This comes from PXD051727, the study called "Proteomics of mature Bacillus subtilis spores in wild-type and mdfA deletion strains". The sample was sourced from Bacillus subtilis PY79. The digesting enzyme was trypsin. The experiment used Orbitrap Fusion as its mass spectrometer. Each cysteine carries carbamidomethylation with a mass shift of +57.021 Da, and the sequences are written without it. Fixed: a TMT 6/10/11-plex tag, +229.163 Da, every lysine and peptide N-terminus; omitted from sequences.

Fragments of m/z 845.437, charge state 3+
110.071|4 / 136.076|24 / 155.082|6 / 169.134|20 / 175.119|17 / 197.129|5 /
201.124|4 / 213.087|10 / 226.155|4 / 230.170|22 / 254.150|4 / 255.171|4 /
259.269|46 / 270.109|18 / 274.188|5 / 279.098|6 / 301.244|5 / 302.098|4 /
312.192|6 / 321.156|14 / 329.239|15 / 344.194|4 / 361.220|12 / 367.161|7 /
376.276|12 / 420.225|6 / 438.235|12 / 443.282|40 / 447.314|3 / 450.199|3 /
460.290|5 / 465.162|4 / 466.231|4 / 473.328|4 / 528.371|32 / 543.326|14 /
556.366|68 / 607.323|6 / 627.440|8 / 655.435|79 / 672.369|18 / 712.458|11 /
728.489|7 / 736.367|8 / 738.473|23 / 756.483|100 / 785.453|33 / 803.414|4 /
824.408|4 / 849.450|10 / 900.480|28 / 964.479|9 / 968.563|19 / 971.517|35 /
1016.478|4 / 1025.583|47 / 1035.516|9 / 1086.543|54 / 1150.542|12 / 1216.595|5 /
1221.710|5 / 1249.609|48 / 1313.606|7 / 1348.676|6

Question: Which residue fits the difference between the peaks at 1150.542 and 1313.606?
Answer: Gap: 163.064 | Match: tyrosine (Y) | Residue mass: 163.063

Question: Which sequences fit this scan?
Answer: VNIVTPDGPVYDADIEM(ox)VSVR
Reliability: secure, 99%
Alternatives: none in contention

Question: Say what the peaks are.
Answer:
136.076,immonium Y
155.082,int(GP)
169.134,int(PV-CO)
175.119,y1
197.129,int(PV)
201.124,int(VT)
213.087,int(PD)
230.170,cleaved tag
254.150,int(GPV)
270.109,int(PDG)
274.188,y2
279.098,int(YD)
301.244,a1
302.098,int(DAD)
329.239,b1
344.194,y3-NH3
361.220,y3
367.161,int(PDGP)
443.282,b2
460.290,y4
465.162,int(YDAD)
466.231,int(PDGPV)
528.371,a3
543.326,y5-CH4SO
556.366,b3
607.323,y5
627.440,a4
655.435,b4
672.369,y6-CH4SO
728.489,a5
736.367,y6
738.473,b5-H2O
756.483,b5
785.453,y7-CH4SO
849.450,y7
900.480,y8-CH4SO
964.479,y8
968.563,b7
971.517,y9-CH4SO
1025.583,b8
1035.516,y9
1086.543,y10-CH4SO
1150.542,y10
1221.710,b10
1249.609,y11-CH4SO
1313.606,y11
1348.676,y12-CH4SO